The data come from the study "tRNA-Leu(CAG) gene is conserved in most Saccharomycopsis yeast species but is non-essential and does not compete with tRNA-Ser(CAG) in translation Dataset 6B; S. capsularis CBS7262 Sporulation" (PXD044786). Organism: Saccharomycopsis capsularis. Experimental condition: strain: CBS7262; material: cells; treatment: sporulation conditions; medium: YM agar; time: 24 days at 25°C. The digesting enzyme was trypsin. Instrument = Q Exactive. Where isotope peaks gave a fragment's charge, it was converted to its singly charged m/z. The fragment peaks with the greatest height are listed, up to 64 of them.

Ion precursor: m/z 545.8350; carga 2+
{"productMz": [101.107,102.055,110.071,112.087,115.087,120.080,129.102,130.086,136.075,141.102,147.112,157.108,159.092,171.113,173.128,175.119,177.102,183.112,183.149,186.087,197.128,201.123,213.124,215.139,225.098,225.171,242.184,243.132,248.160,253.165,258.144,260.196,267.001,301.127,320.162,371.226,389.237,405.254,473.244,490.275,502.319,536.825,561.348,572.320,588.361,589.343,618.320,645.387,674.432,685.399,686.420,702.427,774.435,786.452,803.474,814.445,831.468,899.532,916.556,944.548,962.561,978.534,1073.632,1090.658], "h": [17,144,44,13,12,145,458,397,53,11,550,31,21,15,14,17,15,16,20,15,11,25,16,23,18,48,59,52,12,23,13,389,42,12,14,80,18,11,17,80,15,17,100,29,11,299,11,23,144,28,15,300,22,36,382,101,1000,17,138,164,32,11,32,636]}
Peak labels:
147.112: y1
260.196: y2
389.237: y3
502.319: y4
490.275: b4
589.343: b5
702.427: b6
831.468: b7
944.548: b8
129.102: y1-H2O
130.086: y1-NH3
242.184: y2-H2O
371.226: y3-H2O
253.165: b2-NH3
473.244: b4-NH3
572.320: b5-NH3
685.399: b6-NH3
814.445: b7-NH3
405.254: a3
561.348: a5
674.432: a6
803.474: a7
916.556: a8
536.825: p-H2O(2+)
1090.658: p
215.139: internal LE-CO
243.132: internal LE
101.107: Imm-K
102.055: Imm-E
112.087: Imm-R-NH3
136.075: Imm-Y
Shortlist:
#1 RLYGVLELK (0.99)
PTMs: none
Chemical formula: C51H87N13O13
Precursor mass error: +0.7 ppm
Intensity explained: 88%
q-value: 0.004
Precursor neutral mass: 1089.655 Da